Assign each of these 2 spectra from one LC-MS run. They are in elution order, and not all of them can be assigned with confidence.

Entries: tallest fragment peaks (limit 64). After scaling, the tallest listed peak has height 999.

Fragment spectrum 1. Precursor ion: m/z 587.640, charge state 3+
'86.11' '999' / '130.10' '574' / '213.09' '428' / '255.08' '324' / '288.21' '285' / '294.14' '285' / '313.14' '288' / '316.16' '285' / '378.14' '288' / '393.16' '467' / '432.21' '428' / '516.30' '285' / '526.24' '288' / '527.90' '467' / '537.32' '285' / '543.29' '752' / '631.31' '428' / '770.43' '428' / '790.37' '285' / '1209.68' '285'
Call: no peptide assigned

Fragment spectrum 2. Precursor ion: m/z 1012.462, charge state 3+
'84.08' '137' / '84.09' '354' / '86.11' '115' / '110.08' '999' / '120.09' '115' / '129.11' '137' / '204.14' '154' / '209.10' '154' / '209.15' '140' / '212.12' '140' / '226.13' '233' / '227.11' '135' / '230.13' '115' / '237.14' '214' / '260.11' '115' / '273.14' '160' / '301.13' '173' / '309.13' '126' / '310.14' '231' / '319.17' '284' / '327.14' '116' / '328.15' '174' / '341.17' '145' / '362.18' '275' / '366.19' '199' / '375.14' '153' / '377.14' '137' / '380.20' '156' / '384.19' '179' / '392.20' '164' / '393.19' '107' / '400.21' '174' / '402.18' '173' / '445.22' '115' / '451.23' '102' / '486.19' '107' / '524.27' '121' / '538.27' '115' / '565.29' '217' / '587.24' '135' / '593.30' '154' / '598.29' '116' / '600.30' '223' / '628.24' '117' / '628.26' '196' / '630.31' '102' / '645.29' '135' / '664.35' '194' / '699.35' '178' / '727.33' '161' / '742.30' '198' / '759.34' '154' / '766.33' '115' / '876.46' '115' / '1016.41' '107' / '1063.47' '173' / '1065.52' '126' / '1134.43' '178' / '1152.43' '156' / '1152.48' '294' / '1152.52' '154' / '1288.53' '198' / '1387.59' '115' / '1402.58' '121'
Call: KDMQFNDTTAHIEVNPETYHVFVDGK, 90%
Calculated mass: 3034.4131 Da
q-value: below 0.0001
Peak identities: 204.14 is y_2, 319.17 is y_3, 565.29 is y_5, 664.35 is y_6, 1065.52 is y_9, 1152.48 is b_10, 645.29 is b_11²⁺, 1402.58 is b_12, 766.33 is b_13²⁺, 400.21 is y_4-H2O, 392.20 is y_7-H2O²⁺, 524.27 is y_9-H2O²⁺, 486.19 is b_4-NH3, 1063.47 is b_9-H2O, 310.14 is int(TAH), 377.14 is int(FND), 384.19 is int(HVF), 402.18 is int(TYH), 628.26 is int(PETYH), 727.33 is int(PETYHV)

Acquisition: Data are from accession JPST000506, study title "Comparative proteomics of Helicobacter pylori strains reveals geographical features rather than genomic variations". Sample conditions: organism: Helicobacter pylori. Protease for the digest: trypsin.